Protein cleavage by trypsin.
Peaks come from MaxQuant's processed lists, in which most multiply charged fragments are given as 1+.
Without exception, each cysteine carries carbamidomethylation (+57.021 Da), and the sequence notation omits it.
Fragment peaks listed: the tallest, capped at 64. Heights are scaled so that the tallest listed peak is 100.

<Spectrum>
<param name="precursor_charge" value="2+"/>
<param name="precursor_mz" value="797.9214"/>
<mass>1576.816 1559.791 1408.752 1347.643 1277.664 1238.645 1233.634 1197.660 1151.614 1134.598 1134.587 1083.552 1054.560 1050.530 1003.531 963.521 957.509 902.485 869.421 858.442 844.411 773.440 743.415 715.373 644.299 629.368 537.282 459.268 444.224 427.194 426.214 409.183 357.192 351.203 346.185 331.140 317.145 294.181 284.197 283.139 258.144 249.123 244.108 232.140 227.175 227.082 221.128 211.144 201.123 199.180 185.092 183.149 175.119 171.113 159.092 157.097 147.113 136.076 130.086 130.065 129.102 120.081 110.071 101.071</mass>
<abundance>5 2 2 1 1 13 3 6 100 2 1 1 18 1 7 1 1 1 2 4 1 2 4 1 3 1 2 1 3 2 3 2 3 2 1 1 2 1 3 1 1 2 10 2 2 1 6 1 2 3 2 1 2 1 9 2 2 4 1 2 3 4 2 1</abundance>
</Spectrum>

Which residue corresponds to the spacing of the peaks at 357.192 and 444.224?
The gap amounts to 87.032; the matching residue is serine (S) at residue mass 87.032.

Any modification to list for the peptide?
None.

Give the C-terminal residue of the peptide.
Arginine (R)

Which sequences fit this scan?
WGLSPPVDNGILNGR
Conf.: almost certain

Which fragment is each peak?
175.119 -> y1+ | 232.140 -> y2+ | 346.185 -> y3+ | 459.268 -> y4+ | 629.368 -> y6+ | 743.415 -> y7+ | 858.442 -> y8+ | 957.509 -> y9+ | 1054.560 -> y10+ | 1151.614 -> y11+ | 1238.645 -> y12+ | 1408.752 -> y14+ | 244.108 -> b2+ | 357.192 -> b3+ | 444.224 -> b4+ | 1134.587 -> y11-NH3+ | 426.214 -> b4-H2O+ | 157.097 -> internal-SP-CO | 171.113 -> internal-GL | 185.092 -> internal-SP | 199.180 -> internal-IL-CO | 201.123 -> internal-LS | 227.175 -> internal-IL | 258.144 -> internal-GLS | 284.197 -> internal-GIL | 294.181 -> internal-PPV | 159.092 -> imm(W)

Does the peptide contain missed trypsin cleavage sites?
No missed cleavages.